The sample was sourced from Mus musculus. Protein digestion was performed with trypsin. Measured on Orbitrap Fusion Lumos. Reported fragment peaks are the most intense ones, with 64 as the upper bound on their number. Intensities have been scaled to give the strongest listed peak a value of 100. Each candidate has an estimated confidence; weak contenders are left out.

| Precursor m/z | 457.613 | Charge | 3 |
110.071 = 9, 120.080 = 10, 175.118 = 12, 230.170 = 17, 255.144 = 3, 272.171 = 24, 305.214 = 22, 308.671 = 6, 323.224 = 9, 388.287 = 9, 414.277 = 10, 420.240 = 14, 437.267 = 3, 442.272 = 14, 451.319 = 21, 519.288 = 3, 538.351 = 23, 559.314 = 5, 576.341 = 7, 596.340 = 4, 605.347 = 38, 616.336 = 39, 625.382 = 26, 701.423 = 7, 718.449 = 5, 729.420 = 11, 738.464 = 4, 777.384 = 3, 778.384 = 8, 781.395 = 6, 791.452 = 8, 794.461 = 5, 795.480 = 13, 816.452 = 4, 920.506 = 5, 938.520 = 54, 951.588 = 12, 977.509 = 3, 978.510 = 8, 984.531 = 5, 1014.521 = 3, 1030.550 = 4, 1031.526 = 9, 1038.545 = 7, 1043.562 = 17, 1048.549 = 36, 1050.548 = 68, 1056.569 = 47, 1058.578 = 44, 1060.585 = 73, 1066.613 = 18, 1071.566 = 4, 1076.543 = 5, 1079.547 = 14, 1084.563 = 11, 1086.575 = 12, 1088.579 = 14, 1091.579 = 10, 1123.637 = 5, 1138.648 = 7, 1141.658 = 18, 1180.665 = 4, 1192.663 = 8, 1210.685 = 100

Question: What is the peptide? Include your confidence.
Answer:
1. (tmtpro)-DRGLSSK(tmtpro): confident, 99%

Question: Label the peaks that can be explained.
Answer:
616.336 b(3)-NH3
625.382 y(3)
538.351 y(2)
305.214 whole tag
451.319 y(1)
420.240 b(1)
795.480 y(5)
951.588 y(6)
729.420 b(4)-NH3
576.341 b(2)
308.671 b(3)-NH3++
559.314 b(2)-NH3
920.506 b(6)
738.464 y(4)
816.452 b(5)-NH3

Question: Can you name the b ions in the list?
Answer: b1, b2 and b6.